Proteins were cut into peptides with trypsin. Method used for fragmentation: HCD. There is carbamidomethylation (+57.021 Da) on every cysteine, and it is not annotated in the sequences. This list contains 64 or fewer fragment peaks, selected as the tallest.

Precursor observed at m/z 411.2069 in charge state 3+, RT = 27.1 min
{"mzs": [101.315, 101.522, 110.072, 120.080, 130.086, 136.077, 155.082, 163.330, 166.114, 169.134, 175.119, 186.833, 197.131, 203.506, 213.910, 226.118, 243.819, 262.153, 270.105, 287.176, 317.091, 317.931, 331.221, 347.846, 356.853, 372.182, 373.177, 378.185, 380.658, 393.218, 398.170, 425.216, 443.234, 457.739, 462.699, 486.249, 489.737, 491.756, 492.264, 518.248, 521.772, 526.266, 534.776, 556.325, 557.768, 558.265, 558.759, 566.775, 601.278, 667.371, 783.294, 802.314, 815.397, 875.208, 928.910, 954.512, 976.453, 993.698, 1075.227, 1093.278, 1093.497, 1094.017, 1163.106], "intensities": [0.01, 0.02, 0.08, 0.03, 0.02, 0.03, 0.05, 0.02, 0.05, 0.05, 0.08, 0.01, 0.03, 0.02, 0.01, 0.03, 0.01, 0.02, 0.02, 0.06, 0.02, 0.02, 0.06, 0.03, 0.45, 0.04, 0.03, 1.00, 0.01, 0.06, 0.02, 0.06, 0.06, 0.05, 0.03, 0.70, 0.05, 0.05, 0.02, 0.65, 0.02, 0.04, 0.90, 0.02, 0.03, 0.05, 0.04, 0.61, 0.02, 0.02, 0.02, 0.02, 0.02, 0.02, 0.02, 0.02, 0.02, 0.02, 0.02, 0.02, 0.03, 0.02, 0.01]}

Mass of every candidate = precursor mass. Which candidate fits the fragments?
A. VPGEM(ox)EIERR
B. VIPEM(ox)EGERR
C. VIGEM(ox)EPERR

Candidate A.

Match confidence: very strong, 99%
Peaks accounted for: [(166.114, "y2²⁺"), (169.134, "a2"), (175.119, "y1"), (197.131, "b2"), (287.176, "y4²⁺"), (331.221, "y2"), (378.185, "y9³⁺"), (393.218, "y6-CH4SO²⁺"), (425.216, "y6²⁺"), (443.234, "y3-NH3"), (457.739, "y7-CH4SO²⁺"), (486.249, "y8-CH4SO²⁺"), (489.737, "y7²⁺"), (518.248, "y8²⁺"), (534.776, "y9-CH4SO²⁺"), (556.325, "y4-NH3"), (557.768, "y9-H2O²⁺"), (558.265, "y9-NH3²⁺"), (566.775, "y9²⁺")]